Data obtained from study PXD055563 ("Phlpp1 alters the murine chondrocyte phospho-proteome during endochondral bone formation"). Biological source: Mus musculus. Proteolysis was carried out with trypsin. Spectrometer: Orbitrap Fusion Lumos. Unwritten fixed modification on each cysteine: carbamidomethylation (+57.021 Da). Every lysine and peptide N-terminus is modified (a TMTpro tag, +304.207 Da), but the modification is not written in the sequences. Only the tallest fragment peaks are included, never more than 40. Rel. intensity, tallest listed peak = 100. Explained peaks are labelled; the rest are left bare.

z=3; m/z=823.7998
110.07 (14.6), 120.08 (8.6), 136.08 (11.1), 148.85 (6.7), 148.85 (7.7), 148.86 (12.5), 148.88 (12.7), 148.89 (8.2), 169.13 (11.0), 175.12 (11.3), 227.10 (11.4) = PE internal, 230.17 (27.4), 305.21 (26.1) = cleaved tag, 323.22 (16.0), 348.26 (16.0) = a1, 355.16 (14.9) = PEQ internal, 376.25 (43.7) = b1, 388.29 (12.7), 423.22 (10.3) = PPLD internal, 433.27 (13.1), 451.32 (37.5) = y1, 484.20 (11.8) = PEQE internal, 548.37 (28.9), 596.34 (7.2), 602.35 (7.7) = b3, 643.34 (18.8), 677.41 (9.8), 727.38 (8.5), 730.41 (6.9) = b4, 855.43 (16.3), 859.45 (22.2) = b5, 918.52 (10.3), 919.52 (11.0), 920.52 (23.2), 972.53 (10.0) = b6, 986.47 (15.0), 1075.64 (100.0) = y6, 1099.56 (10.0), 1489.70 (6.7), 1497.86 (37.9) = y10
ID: APEQELPPLDPEEIRK, good
PTMs: only the fixed ones
Precursor error: +0.2 ppm
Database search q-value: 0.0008
Taxon: Mus musculus